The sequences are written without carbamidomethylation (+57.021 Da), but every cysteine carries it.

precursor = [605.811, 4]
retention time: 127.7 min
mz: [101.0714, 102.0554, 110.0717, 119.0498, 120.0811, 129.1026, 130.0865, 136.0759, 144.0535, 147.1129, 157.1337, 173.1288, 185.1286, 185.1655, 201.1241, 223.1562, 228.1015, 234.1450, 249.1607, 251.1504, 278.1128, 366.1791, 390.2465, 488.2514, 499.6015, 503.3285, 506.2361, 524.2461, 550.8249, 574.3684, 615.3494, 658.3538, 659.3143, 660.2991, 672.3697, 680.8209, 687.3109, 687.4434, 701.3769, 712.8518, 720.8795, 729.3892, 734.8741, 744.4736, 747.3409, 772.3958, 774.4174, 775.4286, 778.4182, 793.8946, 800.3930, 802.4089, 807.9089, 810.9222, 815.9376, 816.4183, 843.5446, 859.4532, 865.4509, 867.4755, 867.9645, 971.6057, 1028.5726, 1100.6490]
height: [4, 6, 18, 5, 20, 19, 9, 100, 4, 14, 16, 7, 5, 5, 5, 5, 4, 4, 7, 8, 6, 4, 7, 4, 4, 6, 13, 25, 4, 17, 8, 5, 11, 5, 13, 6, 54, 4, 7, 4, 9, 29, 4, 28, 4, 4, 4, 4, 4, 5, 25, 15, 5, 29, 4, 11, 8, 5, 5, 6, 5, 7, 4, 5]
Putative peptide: HIDSAYLYNNEEQVGLAIRSK
Match probability: 0.99
Close rivals: nothing close
PTMs: none; Bonds covered: 17 of 20; Source protein: Aldo-keto reductase family 1 member C4 (AKR1C4, P17516); Residues: 48-68; Protein's organism: Homo sapiens; Precursor neutral mass: 2419.215 Da
Annotated peaks: 136.08 imm. Y | 687.31 b6+ | 810.92 y14++ | 729.39 y13++ | 744.47 y7+ | 524.25 b5+ | 800.39 b7+ | 129.10 y1-H2O+ | 110.07 imm. H | 574.37 y5+ | 157.13 int LA-CO | 802.41 y14-NH3++ | 147.11 y1+ | 672.37 y12++ | 506.24 b5-H2O+ | 659.31 a6+ | 130.09 y1-NH3+ | 720.88 y13-NH3++ | 843.54 y8+ | 251.15 b2+ | 615.35 y11++ | 390.25 y3+ | 971.61 y9+ | 102.06 imm. E | 503.33 y4+ | 278.11 int YN | 1100.65 y10+ | 223.16 a2+ | 185.13 int LA | 772.40 a7+ | 366.18 b3+ | 550.82 y10++ | 101.07 imm. Q | 234.15 y2+

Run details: Biological source: Homo sapiens. Conditions of this sample: method: Q Exactive, LC-MS/MS. The proteins underwent trypsin digestion. Method used for fragmentation: HCD.